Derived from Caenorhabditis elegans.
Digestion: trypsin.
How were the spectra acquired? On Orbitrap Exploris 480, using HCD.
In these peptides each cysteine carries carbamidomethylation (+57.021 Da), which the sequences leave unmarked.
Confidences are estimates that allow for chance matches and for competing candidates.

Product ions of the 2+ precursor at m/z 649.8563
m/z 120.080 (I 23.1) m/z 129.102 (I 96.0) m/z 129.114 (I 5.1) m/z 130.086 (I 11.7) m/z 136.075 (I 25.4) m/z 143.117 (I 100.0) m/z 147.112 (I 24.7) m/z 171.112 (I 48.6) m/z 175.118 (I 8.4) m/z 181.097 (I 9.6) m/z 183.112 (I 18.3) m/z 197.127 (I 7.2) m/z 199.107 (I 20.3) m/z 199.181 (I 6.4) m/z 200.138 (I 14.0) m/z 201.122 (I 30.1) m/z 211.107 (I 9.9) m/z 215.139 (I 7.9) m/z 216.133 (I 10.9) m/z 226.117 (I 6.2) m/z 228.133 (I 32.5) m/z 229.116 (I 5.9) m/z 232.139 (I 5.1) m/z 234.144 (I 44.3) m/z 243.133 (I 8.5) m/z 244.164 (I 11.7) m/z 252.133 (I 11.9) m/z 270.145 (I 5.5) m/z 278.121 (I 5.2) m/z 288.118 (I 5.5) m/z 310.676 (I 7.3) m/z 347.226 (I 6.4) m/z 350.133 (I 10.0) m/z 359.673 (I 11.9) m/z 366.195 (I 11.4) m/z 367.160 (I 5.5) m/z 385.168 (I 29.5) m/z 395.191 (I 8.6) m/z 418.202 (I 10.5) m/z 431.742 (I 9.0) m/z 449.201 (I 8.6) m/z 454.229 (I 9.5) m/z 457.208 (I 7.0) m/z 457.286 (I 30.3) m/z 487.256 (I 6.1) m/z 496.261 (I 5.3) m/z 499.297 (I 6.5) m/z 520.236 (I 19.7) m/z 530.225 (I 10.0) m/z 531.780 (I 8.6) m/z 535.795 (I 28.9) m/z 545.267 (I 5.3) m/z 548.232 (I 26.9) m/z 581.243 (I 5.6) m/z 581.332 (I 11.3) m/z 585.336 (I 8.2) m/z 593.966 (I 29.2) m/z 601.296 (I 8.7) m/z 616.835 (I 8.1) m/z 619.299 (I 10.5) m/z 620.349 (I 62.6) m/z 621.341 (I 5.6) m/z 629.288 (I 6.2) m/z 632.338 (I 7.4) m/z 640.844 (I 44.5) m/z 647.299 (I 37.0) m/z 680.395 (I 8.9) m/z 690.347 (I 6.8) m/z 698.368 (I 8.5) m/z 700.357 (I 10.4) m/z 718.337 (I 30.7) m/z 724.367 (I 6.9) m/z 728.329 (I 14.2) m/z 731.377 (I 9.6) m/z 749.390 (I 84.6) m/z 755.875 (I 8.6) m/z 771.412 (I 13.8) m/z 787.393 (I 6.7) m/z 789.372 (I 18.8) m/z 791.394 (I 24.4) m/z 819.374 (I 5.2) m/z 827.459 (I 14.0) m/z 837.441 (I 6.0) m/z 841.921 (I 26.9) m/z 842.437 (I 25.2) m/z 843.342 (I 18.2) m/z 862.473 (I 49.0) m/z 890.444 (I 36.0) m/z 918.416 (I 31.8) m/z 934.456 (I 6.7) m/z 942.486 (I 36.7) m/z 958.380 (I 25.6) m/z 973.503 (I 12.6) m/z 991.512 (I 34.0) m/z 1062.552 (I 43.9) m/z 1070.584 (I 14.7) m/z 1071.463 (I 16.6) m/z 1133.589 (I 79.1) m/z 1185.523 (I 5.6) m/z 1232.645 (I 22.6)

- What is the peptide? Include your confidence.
  EVKDFVSFISK
Confidence in the match: confident

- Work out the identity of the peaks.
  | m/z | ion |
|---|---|
| 120.08 | imm F |
| 129.10 | y1-18 |
| 130.09 | y1-17 |
| 147.11 | y1 |
| 201.12 | a2 |
| 211.11 | b2-18 |
| 216.13 | y2-18 |
| 229.12 | b2 |
| 234.14 | y2 |
| 347.23 | y3 |
| 449.20 | DFVS internal |
| 454.23 | b4-18 |
| 535.80 | y9^2 |
| 581.33 | y5 |
| 585.34 | y10^2 |
| 601.30 | b5-18 |
| 619.30 | b5 |
| 640.84 | p-18^2 |
| 680.40 | y6 |
| 700.36 | b6-18 |
| 787.39 | b7-18 |
| 827.46 | y7 |
| 934.46 | b8-18 |
| 942.49 | y8 |
| 1070.58 | y9 |